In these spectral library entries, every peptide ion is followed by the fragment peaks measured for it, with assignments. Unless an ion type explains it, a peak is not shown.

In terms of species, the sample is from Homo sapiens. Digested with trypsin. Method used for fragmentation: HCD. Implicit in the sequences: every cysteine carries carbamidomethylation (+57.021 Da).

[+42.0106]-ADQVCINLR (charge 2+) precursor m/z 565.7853
84.0451|51 imm Q-NH3,
86.0607|62 a(1),
86.0971|96 imm L/I,
101.0714|78 imm Q,
133.0434|14 imm C(cam),
175.1190|55 y(1),
200.1391|19 int. QV-CO,
201.0871|27 a(2),
211.0715|38 b(2)-H2O,
228.1341|21 int. QV,
229.0816|34 b(2),
244.0931|15 int. DQ,
288.2031|19 y(2),
357.1389|28 b(3),
385.2191|14 y(3)-NH3,
388.1656|12 int. QVC,
402.2466|32 y(3),
515.3296|34 y(4),
675.3611|100 y(5),
774.4291|44 y(6),
885.4653|14 y(7)-NH3,
902.4876|19 y(7)
ID confidence: 99%